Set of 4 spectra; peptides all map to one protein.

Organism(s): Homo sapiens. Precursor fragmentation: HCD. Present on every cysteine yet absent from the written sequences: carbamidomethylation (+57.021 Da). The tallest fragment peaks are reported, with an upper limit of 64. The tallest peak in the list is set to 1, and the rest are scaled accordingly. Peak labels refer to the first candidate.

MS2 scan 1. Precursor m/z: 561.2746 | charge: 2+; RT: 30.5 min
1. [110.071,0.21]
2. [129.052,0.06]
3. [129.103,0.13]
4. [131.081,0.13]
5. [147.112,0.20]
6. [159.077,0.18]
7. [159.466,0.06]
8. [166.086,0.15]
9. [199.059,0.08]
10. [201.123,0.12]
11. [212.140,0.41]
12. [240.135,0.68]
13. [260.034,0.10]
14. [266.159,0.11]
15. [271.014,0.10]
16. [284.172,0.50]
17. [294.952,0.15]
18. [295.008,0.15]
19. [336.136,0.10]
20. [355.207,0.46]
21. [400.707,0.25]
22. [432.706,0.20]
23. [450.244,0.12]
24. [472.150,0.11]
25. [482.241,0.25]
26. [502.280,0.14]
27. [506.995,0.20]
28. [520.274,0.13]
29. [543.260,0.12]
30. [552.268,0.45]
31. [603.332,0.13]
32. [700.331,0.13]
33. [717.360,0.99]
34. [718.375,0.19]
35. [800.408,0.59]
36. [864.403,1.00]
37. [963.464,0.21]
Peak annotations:
147.112 y1
284.172 y2
355.207 y3
502.280 y4
603.332 y5
717.360 y6
864.403 y7
432.706 y7 2+
963.464 y8
482.241 y8 2+
159.077 b2
129.103 y1-H2O
266.159 y2-H2O
700.331 y6-NH3
800.408 y7-CH4SO
400.707 y7-CH4SO 2+
240.135 b3-H2O
131.081 a2
552.268 precursor-H2O 2+
201.123 internal TV
110.071 H immonium
Suggested sequence: GTVM[+15.9949]NTFAHK
Confidence: 99%

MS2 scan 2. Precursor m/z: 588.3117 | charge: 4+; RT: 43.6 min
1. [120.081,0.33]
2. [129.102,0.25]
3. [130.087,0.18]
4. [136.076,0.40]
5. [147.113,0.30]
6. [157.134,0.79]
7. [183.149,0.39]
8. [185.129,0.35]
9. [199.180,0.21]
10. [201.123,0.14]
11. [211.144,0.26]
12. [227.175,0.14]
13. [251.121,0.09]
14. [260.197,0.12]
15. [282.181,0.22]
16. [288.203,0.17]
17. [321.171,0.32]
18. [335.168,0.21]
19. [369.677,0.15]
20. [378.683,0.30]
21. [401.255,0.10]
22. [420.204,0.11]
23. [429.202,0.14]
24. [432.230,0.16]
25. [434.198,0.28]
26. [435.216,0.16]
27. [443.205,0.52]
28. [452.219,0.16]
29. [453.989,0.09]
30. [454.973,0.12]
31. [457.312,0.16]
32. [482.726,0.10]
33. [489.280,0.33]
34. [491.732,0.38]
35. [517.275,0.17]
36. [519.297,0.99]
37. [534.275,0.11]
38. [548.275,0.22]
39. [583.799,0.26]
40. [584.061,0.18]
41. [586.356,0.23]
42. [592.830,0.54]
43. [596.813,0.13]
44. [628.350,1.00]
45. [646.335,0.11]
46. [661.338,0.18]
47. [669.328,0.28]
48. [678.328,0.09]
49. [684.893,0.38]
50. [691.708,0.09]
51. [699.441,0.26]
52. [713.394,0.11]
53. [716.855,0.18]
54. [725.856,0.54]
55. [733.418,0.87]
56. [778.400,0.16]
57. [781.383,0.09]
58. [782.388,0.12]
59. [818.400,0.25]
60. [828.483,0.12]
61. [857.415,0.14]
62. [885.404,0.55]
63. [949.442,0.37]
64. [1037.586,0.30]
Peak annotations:
147.113 y1
260.197 y2
713.394 y8
1037.586 y11
519.297 y11 2+
592.830 y12 2+
628.350 y13 2+
684.893 y14 2+
733.418 y15 2+
489.280 y15 3+
435.216 b3
669.328 b5
335.168 b5 2+
378.683 b6 2+
885.404 b7
443.205 b7 2+
491.732 b8 2+
548.275 b9 2+
129.102 y1-H2O
130.087 y1-NH3
369.677 b6-H2O 2+
434.198 b7-H2O 2+
482.726 b8-H2O 2+
251.121 a2
857.415 a7
584.061 precursor-NH3 4+
157.134 internal LA-CO
183.149 internal PL-CO
185.129 internal LA
211.144 internal PL
282.181 internal PLA
120.081 F immonium
Suggested sequence: FMRPHSEPLAFPARPGGAGNIK
Confidence: 99%

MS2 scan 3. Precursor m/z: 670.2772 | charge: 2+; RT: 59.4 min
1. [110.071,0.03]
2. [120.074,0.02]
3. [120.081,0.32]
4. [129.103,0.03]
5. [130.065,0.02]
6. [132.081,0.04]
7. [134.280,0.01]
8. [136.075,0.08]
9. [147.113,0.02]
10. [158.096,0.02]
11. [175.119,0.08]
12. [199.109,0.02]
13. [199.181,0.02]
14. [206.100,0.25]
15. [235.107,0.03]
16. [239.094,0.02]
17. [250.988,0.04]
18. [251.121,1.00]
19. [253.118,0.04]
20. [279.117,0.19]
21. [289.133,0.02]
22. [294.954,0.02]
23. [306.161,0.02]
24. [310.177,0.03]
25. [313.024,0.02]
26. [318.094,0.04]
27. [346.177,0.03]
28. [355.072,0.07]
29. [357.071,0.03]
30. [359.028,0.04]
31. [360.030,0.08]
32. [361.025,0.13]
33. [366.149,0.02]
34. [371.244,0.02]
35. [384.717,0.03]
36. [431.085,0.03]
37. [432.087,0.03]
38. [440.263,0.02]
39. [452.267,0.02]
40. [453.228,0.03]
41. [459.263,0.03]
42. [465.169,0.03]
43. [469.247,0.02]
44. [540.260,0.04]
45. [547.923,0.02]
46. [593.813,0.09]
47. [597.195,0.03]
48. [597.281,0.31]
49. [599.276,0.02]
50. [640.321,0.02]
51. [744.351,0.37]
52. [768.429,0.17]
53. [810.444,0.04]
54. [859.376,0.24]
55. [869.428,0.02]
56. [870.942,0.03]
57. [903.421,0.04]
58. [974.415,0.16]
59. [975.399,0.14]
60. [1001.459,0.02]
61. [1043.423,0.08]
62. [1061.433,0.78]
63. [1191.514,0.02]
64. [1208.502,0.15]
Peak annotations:
175.119 y1
306.161 y2
453.228 y3
540.260 y4
597.281 y5
744.351 y6
859.376 y7
974.415 y8
1061.433 y9
1208.502 y10
279.117 b2
366.149 b3
289.133 y2-NH3
1043.423 y9-H2O
251.121 a2
235.107 internal FS
318.094 internal SDD
120.081 F immonium
Suggested sequence: MFSDDFGSFMR
Confidence: 99%

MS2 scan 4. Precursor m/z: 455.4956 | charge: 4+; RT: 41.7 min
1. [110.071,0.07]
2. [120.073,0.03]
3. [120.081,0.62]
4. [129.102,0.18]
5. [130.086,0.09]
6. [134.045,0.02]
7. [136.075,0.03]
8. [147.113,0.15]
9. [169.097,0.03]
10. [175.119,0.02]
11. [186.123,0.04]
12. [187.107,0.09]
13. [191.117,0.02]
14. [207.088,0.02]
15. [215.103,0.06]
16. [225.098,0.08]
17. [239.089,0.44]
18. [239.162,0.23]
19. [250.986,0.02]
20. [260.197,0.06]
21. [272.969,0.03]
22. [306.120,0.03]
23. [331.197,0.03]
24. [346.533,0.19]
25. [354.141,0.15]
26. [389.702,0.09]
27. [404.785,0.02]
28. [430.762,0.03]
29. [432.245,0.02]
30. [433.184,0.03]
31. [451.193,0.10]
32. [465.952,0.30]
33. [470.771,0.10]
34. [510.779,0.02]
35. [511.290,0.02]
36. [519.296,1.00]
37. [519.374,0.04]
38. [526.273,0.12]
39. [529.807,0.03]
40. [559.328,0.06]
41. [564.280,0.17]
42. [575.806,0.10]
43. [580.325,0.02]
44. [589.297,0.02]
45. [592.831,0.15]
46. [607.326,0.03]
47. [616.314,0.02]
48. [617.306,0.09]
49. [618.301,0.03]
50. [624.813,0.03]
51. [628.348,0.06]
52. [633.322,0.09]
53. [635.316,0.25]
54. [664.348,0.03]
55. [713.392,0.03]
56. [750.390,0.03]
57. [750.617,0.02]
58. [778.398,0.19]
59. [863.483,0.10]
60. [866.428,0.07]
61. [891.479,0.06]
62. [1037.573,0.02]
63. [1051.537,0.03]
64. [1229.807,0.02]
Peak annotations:
147.113 y1
260.197 y2
713.392 y8
470.771 y10 2+
519.296 y11 2+
346.533 y11 3+
592.831 y12 2+
628.348 y13 2+
225.098 b2
354.141 b3
451.193 b4
564.280 b5
635.316 b6
129.102 y1-H2O
130.086 y1-NH3
510.779 y11-NH3 2+
207.088 b2-H2O
433.184 b4-H2O
617.306 b6-H2O
169.097 internal PA
110.071 H immonium
120.081 F immonium
Suggested sequence: HSEPLAFPARPGGAGNIK
Confidence: 99%

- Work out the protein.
  Heat shock protein beta-7 (HSPB7, Q9UBY9).

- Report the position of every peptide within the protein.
  MFSDDFGSFMR (47-57), FMRPHSEPLAFPARPGGAGNIK (55-76), HSEPLAFPARPGGAGNIK (59-76), GTVMNTFAHK (116-125).

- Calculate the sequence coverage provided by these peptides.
  Coverage by residue: 40 of 170 (24%).